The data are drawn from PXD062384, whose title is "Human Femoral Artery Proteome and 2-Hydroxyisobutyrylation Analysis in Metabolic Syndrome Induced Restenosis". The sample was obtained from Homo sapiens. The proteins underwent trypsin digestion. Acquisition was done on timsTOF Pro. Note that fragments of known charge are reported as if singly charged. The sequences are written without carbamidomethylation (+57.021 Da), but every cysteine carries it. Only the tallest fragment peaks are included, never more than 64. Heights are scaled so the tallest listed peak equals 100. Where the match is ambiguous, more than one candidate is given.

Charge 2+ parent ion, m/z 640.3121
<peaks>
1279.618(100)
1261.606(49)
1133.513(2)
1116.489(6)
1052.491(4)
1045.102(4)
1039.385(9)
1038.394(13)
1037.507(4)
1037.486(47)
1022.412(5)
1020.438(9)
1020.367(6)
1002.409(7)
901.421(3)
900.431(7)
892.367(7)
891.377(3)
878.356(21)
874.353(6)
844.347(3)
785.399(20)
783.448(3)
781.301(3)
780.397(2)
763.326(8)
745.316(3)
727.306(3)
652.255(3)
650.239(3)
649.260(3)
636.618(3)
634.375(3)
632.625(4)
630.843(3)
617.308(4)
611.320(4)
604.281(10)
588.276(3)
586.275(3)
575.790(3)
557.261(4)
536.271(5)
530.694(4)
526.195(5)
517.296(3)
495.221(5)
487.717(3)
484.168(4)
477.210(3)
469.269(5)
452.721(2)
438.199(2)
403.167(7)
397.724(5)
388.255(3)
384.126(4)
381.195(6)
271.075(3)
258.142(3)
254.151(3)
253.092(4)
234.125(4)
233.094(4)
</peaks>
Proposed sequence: EIHDHMEQLK (confidence 90%)
Modified residues: none; Calculated mass: 1278.6027 Da; Precursor error: +5.4 ppm; Share of listed intensity explained: 48%; Bonds covered: 8 of 9; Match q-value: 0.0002; Protein match: Nesprin-1 (SYNE1, Q8NF91); Position in protein: 3789-3798; Organism: Homo sapiens; Neutral mass: 1278.610 Da
Marked peaks: 388.26 -> y3, 477.21 -> b4-H2O, 495.22 -> b4, 517.30 -> y4, 575.79 -> y9^2, 745.32 -> b6-H2O, 763.33 -> b6, 785.40 -> y6, 874.35 -> b7-H2O, 892.37 -> b7, 900.43 -> y7, 1002.41 -> b8-H2O, 1020.44 -> b8, 1037.49 -> y8, 1116.49 -> b9-NH3, 1133.51 -> b9, 1279.62 -> precursor